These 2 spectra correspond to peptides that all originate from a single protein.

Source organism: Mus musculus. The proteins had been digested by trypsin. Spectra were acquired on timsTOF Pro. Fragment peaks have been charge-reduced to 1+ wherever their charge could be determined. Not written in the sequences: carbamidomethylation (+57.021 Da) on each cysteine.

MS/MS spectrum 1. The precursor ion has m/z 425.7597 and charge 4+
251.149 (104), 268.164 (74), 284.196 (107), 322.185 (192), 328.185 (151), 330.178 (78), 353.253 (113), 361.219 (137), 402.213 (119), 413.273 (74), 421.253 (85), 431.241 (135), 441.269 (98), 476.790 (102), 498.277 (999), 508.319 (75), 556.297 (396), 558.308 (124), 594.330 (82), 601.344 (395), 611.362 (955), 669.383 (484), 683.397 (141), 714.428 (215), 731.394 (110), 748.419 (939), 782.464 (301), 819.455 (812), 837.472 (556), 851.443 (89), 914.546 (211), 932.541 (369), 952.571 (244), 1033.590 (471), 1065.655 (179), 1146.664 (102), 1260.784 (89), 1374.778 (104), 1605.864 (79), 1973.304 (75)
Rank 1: ILVDLLTLAHLHVSR (very high)
Fragment assignments: y3 361.219; y4 498.277; y5 611.362; y6 748.419; y7 819.455; y8 932.541; y9 1033.590; y10 1146.664; y12 1374.778; b4 441.269; y5-NH3 594.330; y6-NH3 731.394; a4 413.273; parent-H2O 4+ 421.253; int. HL 251.149; int. LAH 322.185; int. LVD 328.185

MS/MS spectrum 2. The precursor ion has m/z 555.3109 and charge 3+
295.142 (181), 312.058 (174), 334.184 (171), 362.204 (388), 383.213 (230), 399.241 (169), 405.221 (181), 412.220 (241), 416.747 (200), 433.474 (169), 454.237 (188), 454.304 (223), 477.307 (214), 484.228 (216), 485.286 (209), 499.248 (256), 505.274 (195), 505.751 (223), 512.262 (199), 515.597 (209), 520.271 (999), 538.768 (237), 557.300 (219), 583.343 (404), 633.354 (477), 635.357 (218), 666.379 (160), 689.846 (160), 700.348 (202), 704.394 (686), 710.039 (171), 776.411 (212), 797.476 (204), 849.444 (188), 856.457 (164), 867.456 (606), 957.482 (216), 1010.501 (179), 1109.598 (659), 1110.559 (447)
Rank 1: QLVLETLYALASNTK (very high)
Fragment assignments: y3 362.204; y5 520.271; y6 633.354; y7 704.394; y8 867.456; b4 454.304; b5 583.343; b7 797.476; y8-H2O 849.444; b6-H2O 666.379

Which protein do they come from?
DnaJ heat shock protein family (Hsp40) member C13 (Dnajc13, D4AFX7).